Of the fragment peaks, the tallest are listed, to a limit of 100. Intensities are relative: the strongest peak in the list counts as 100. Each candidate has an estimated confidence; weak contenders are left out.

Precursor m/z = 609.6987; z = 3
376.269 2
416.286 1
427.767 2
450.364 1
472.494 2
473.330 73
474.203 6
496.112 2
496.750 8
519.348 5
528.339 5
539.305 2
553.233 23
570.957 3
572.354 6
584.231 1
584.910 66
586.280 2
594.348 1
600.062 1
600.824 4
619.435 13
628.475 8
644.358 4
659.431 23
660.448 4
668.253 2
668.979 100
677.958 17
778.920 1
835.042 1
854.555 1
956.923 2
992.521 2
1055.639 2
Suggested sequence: [TMT6plex]-SVPMPLSNISVPK[TMT6plex]
Posterior probability: 90%
Other possibilities: none found
Monoisotopic mass: 1826.0741 Da
Precursor error: +0.1 ppm
Matched intensity: 26%
Backbone bonds with an ion: 5 of 12
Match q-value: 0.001
Protein: Glucocorticoid-induced transcript 1 protein (GLCCI1, Q86VQ1)
Location: 277-289
Neutral mass: 1826.074 Da
Fragment matches: {"473.330": "y2", "659.431": "y4", "644.358": "b4", "376.269": "y1", "416.286": "b2"}

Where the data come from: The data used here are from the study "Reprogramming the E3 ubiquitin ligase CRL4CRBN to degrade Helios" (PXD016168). Material from Homo sapiens was analysed. The sample: run type: fraction series; strain: Jurkat; material: cells; health: T-cell acute lymphoblastic leukemia cell line; time: 4 hours; tmt channels: vehicle (DMSO) x3, ALV1 1 µM, ALV2 1 µM; fraction: 9. Protein cleavage by trypsin. Tandem mass spectra were obtained on Orbitrap Fusion Lumos by means of CID fragmentation.